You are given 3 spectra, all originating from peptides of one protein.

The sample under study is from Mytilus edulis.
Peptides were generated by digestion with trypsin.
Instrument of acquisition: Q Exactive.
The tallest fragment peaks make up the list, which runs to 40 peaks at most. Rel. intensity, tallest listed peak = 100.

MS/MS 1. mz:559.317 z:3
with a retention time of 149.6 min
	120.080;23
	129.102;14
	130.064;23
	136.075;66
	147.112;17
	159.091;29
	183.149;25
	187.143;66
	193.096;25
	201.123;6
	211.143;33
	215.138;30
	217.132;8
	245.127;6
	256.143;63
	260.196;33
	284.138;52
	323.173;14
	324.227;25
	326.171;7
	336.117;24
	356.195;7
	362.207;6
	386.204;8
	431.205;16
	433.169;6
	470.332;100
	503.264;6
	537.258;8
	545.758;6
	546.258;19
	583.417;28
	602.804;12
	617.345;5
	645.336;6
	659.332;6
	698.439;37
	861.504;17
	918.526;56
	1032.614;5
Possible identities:
1. TLFPWIGYDLPILK [90%]
Peak annotations: Imm-F 120.080; y(1)-H2O 129.102; Imm-Y 136.075; y(1) 147.112; Imm-W 159.091; int LP-CO 183.149; y(3)^2 187.143; int LP 211.143; b(2) 215.138; int FP-CO 217.132; int FP 245.127; int PW-CO 256.143; y(2) 260.196; int PW 284.138; int LPI 324.227; int DLP 326.171; int GYD 336.117; b(3) 362.207; int FPW 431.205; y(4) 470.332; y(5) 583.417; a(5) 617.345; b(5) 645.336; y(6) 698.439; y(7) 861.504; y(8) 918.526

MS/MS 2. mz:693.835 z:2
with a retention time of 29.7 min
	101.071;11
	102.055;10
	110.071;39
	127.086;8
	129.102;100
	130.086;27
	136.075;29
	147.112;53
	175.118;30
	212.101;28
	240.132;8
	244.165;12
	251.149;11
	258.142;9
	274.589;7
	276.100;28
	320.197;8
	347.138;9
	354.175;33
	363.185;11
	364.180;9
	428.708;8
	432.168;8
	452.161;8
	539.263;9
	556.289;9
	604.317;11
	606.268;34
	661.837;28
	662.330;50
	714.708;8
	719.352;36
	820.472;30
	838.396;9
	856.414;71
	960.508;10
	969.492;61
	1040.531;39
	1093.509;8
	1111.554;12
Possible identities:
1. AGM[Oxidation]AALHLNESEK [99%]
Peak annotations: a(2) 101.071; Imm-E 102.055; Imm-H 110.071; y(1)-H2O 129.102; y(1)-NH3 130.086; y(1) 147.112; b(3)-CH4SO 212.101; int LH 251.149; y(2)-H2O 258.142; b(3) 276.100; b(4) 347.138; b(5)-CH4SO 354.175; y(3) 363.185; y(7)^2 428.708; y(10)^2 556.289; b(7)-CH4SO 604.317; y(5) 606.268; precursor-CH4SO^2 661.837; y(6) 719.352; y(7)-H2O 838.396; y(7) 856.414; y(8) 969.492; y(9) 1040.531; b(11)-H2O 1093.509; y(10) 1111.554

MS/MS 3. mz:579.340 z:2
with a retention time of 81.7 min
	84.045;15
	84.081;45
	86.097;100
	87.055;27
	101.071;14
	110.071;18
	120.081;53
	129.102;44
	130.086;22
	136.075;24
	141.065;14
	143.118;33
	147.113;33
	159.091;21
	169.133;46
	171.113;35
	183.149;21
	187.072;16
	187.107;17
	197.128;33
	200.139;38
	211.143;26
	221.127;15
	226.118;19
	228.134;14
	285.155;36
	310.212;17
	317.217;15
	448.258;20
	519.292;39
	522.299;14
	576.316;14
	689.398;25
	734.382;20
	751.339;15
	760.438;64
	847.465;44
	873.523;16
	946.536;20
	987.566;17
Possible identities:
1. VANIALQMGLK [99%]
Peak annotations: Imm-Q-NH3 84.045; Imm-K-NH3 84.081; Imm-L/I 86.097; Imm-N 87.055; Imm-Q 101.071; y(1)-H2O 129.102; y(1)-NH3 130.086; a(2) 143.118; y(1) 147.113; b(2) 171.113; b(3) 285.155; y(3) 317.217; y(4) 448.258; y(5) 576.316; y(6) 689.398; y(7) 760.438; y(8) 873.523; y(9) 987.566

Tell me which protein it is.
long-chain-fatty-acid--CoA ligase (MEDL_19201, A0A8S3R9D1).

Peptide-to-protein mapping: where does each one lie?
TLFPWIGYDLPILK (26-39), VANIALQMGLK (94-104), AGMAALHLNESEK (513-525).

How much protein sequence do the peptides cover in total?
Of the 610 residues in the protein, the peptides cover 38, or 6%.